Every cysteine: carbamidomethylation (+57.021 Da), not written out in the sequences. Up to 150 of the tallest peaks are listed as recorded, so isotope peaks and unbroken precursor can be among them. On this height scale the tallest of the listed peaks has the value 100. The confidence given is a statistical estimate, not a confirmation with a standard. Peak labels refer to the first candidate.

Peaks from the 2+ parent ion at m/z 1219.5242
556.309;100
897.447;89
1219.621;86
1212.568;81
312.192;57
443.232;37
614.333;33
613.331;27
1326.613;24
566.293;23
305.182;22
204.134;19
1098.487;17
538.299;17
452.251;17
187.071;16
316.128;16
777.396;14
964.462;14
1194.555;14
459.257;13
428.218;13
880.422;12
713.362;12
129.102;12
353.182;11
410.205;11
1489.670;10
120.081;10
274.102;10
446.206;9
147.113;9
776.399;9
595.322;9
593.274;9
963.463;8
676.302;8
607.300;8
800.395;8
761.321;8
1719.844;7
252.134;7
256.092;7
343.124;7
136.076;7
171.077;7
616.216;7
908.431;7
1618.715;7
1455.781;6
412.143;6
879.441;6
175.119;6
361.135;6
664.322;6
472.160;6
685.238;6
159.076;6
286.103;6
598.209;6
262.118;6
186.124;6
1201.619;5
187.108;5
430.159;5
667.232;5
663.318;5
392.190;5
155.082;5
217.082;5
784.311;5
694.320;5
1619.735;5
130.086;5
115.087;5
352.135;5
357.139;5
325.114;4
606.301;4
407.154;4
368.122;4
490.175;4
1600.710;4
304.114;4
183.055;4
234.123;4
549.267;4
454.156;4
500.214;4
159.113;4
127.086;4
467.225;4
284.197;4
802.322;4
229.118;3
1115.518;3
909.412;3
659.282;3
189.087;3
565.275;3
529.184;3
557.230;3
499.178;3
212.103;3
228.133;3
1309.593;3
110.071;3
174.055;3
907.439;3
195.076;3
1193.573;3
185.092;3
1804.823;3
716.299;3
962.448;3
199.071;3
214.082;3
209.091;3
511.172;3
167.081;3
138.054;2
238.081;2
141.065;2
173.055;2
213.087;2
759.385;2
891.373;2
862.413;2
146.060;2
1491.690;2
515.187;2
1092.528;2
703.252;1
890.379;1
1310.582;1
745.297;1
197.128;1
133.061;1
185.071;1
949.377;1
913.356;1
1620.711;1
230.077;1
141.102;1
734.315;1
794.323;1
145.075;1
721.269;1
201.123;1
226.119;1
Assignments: 147.113: y1 +K | 204.134: y2 +G | 305.182: y3 +T | 452.251: y4 +F | 566.293: y5 +N | 713.362: y6 +F | 800.395: y7 +S | 897.447: y8 +P | 1115.518: y9 +W(diox) | 1212.568: y10 +P | 1326.613: y11 +N | 1489.670: y12 +Y | 1618.715: y13 +E | 1804.823: y15 +SV | 187.071: b2 +GE | 274.102: b3 +S | 490.175: b5 +TD | 721.269: b8 +GSS | 949.377: b10 +VE | 129.102: y1-H2O | 130.086: y1-NH3 | 186.124: y2-H2O | 187.108: y2-NH3 | 549.267: y5-NH3 | 879.441: y8-H2O | 880.422: y8-NH3 | 1098.487: y9-NH3 | 1194.555: y10-H2O | 1309.593: y11-NH3 | 1600.710: y13-H2O | 256.092: b3-H2O | 357.139: b4-H2O | 529.184: b6-H2O | 616.216: b7-H2O | 703.252: b8-H2O | 802.322: b9-H2O | 159.076: a2 | 167.081: internal PS-H2O | 171.077: internal ST-H2O | 173.055: internal DG | 185.092: internal PS | 189.087: internal ST | 199.071: internal ES-H2O | 201.123: internal VE-CO | 212.103: internal NP | 217.082: internal ES | 229.118: internal VE | 234.123: internal FN-CO | 262.118: internal FN | 286.103: internal STD-H2O | 304.114: internal STD | 316.128: internal PW(diox) | 361.135: internal STDG | 407.154: internal EYN | 446.206: internal PSFN | 500.214: internal PW(diox)PS | 593.274: internal PSFNF | 694.320: internal PSFNFT | 761.321: internal PW(diox)PSFN | 120.081: imm(F) | 136.076: imm(Y)
Top hit: GESTDGSSVEYNPW(diox)PSFNFTGK [probable]
Chemical formula: C107H148N26O40 | Precursor mass error: -0.3 ppm | Share of listed intensity explained: 46% | Bonds covered: 18 of 21 | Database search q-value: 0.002 | Measured neutral mass: 2437.034 Da | Residues whose order the peaks leave open: G1-E2, T4-D5, G6-S7

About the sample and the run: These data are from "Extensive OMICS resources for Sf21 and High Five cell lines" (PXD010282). The study's record names Spodoptera frugiperda and Trichoplusia ni. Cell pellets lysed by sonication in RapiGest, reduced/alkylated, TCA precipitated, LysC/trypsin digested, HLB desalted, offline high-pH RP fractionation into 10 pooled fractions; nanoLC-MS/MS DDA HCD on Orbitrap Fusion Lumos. Recorded for this sample: strain: Sf21; material: cells; extract: tryptic peptides, high pH reversed-phase prefractionated; method: MaxQuant Andromeda peak list, HCD FTMS. Digestion protease: trypsin. Fragment m/z values are singly charged equivalents where a charge could be assigned, and as recorded otherwise.